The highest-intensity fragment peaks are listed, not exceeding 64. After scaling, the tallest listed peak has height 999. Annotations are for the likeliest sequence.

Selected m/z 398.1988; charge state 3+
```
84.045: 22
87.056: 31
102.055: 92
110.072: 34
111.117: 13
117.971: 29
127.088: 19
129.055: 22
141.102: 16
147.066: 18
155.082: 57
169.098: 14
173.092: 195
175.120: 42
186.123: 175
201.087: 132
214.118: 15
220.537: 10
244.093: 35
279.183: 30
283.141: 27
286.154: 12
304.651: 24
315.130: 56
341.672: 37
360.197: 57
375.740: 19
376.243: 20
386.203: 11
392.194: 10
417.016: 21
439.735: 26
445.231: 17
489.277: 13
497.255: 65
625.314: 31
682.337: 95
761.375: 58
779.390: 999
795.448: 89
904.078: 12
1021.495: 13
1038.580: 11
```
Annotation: 175.120 (y1 +R) | 360.197 (y3 +GQ) | 497.255 (y4 +H) | 625.314 (y5 +Q) | 682.337 (y6 +G) | 341.672 (y6++) | 779.390 (y7 +P) | 439.735 (y8++ +V) | 201.087 (b2 +AE) | 315.130 (b3 +N) | 286.154 (y2-NH3) | 304.651 (y5-NH3++) | 173.092 (a2) | 392.194 (p-H2O+++) | 127.088 (int(PG-CO)) | 155.082 (int(PG)) | 186.123 (int(NV-CO)) | 214.118 (int(NV)) | 244.093 (int(EN)) | 283.141 (int(PGQ)) | 84.045 (immonium E-H2O) | 87.056 (immonium N) | 102.055 (immonium E) | 110.072 (immonium H)
Top candidate: AENVPGQHGQR, 99%
Molecular formula: C48H77N19O17 | Precursor error: +0.1 ppm | Explained intensity: 84% | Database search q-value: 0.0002 | Protein match: Small ribosomal subunit protein uS4 (rpsD, O52759) | Residues: 34-44 | Species: Pseudomonas aeruginosa | Neutral mass: 1191.575 Da

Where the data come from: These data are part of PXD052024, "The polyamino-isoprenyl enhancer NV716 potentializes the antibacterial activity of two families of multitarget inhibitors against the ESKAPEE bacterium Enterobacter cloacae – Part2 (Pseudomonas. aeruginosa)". The origin of the sample is Pseudomonas aeruginosa BWHPSA046. Sample details: strain: PAO1; material: total cell lysate; extract: streptavidin enrichment of desthiobiotin-clicked proteins. The proteins had been digested by trypsin. Spectra were acquired on Q Exactive Plus. These are deconvoluted peaks, so an ion of higher charge, the precursor included, can appear at its 1+ m/z.